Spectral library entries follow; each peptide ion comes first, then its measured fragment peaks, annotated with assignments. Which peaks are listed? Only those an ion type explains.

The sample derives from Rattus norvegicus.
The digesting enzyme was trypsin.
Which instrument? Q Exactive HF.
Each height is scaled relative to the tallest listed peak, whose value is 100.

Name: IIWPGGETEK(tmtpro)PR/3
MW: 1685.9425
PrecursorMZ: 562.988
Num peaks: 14
159.092 52 immonium W
175.119 3 y1
199.180 17 a2
227.175 5 b2
255.144 2 y2-NH3
272.172 3 y2
704.474 4 y3
934.565 6 y5
1120.629 9 y7
1177.650 28 y8
1256.684 4 y9-H2O
1274.703 100 y9
1443.757 7 y10-NH3
1460.783 12 y10
Est. probability: 99%

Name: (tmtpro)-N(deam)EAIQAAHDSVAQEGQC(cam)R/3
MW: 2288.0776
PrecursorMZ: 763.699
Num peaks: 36
110.071 67 immonium H
175.119 8 y1
253.093 15 HD internal
420.241 26 b1
520.230 27 y4
549.284 17 b2
620.321 71 b3
649.272 14 y5
705.410 10 a4
733.405 72 b4
777.331 23 y6
848.367 68 y7
861.463 41 b5
932.500 47 b6
947.436 25 y8
1003.538 56 b7
1034.468 94 y9
1132.473 8 y10-NH3
1140.596 9 b8
1149.495 100 y10
1255.624 40 b9
1269.532 8 y11-NH3
1286.554 87 y11
1314.662 8 a10
1324.646 18 b10-H2O
1342.656 26 b10
1357.591 34 y12
1423.714 11 b11-H2O
1428.628 29 y13
1441.724 8 b11
1512.764 8 b12
1539.667 14 y14-NH3
1556.684 17 y14
1669.769 7 y15
1869.851 12 y17
2289.085 57 parent
Est. probability: 99%